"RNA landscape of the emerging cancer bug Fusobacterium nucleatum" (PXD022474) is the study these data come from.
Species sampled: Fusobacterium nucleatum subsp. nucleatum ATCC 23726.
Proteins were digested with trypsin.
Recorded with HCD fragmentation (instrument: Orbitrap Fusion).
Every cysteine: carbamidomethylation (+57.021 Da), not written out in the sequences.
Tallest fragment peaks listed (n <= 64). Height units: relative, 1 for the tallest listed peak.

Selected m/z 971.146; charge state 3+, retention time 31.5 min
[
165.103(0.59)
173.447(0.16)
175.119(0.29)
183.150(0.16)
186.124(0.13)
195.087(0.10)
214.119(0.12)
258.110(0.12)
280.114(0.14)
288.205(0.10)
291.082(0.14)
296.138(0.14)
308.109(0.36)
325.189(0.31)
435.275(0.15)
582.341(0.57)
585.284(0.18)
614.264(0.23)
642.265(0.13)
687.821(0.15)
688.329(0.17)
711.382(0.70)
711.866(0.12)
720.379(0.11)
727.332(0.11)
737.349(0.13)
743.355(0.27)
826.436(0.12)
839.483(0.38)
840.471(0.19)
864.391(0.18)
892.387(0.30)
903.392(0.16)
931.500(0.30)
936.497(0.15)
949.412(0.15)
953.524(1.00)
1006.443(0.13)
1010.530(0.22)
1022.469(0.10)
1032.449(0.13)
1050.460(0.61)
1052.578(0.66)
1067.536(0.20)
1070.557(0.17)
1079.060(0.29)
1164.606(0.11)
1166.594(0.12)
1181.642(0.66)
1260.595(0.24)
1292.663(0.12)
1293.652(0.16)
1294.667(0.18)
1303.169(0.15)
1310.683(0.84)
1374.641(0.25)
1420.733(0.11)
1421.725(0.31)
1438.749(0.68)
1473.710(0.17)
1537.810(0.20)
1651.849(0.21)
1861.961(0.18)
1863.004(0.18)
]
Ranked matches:
- FCGGGYLHGTPINVQEEVNKEFFLR	confident
Mods: only the fixed ones
Elemental formula: C132H195N35O38S
Calculated mass: 2910.4123 Da
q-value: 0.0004
Source protein: SH3b domain-containing protein (HMPREF0397_0745, D5RC10)
Taxon: Fusobacterium nucleatum
Assignments:
| m/z | ion |
|---|---|
| 175.119 | y1 +R |
| 288.205 | y2 +L |
| 435.275 | y3 +F |
| 582.341 | y4 +F |
| 711.382 | y5 +E |
| 839.483 | y6 +K |
| 953.524 | y7 +N |
| 1052.578 | y8 +V |
| 1181.642 | y9 +E |
| 1310.683 | y10 +E |
| 1438.749 | y11 +Q |
| 1537.810 | y12 +V |
| 1651.849 | y13 +N |
| 826.436 | y13^2+ |
| 1861.961 | y15 +PI |
| 931.500 | y15^2+ |
| 1010.530 | y17^2+ +GT |
| 1079.060 | y18^2+ +H |
| 308.109 | b2 +FC |
| 892.387 | b8 |
| 949.412 | b9 +G |
| 1050.460 | b10 +T |
| 1260.595 | b12 +PI |
| 1374.641 | b13 +N |
| 687.821 | b13^2+ |
| 1473.710 | b14 +V |
| 737.349 | b14^2+ |
| 936.497 | y7-NH3 |
| 1164.606 | y9-NH3 |
| 1292.663 | y10-H2O |
| 1293.652 | y10-NH3 |
| 1420.733 | y11-H2O |
| 1421.725 | y11-NH3 |
| 1070.557 | y18-NH3^2+ |
| 1032.449 | b10-H2O |
| 280.114 | a2 |
| 864.391 | a8 |
| 186.124 | int(NV-CO) |
| 195.087 | int(HG) |
| 214.119 | int(NV) |
| 258.110 | int(QE) |
| 296.138 | int(HGT) |
| 325.189 | int(PIN) |
| 688.329 | b13^2+ 13C |